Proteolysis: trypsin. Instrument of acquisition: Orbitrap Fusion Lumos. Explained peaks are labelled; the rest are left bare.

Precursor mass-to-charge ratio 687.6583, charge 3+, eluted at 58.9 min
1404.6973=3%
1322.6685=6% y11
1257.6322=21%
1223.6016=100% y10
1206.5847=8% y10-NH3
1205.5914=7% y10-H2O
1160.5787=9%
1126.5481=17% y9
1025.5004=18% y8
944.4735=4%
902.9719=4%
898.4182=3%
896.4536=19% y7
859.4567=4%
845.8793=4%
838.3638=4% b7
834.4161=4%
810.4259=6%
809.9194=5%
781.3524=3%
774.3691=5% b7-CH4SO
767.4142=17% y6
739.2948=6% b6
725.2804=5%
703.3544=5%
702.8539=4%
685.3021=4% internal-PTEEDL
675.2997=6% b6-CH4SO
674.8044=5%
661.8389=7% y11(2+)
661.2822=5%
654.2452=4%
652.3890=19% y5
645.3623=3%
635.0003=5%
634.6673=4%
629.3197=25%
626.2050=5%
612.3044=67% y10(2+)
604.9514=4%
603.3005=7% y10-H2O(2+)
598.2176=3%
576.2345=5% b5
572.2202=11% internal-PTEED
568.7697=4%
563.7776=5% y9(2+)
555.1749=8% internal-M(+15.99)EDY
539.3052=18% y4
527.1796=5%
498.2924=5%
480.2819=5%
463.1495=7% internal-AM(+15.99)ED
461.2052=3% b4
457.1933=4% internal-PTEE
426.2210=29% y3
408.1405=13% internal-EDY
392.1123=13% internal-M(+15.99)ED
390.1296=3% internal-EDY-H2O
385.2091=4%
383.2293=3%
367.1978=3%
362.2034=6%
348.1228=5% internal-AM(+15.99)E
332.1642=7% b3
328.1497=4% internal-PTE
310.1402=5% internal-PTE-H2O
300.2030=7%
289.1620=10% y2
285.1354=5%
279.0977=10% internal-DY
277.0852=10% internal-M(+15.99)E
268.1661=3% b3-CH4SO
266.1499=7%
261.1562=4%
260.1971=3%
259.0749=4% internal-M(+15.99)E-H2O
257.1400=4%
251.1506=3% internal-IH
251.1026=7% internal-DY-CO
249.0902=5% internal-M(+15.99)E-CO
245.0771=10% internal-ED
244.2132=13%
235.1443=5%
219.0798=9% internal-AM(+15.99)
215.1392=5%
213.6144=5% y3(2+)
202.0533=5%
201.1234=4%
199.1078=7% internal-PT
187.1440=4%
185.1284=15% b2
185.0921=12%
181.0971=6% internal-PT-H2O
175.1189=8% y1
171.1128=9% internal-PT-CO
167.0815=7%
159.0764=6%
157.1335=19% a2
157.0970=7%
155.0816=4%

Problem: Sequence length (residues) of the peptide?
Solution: A total of 17 residues.

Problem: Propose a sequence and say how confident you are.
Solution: IAM(+15.99)EDYVPTEEDLIHNR (almost certain, 99%)

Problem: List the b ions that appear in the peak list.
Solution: b2, b3, b4, b5, b6 and b7.

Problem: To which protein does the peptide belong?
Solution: G protein alpha subunit, putative (EHI_140350, C4M483), residues 147 to 163.

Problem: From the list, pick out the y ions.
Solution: y1, y2, y3, y4, y5, y6, y7, y8, y9, y10 and y11.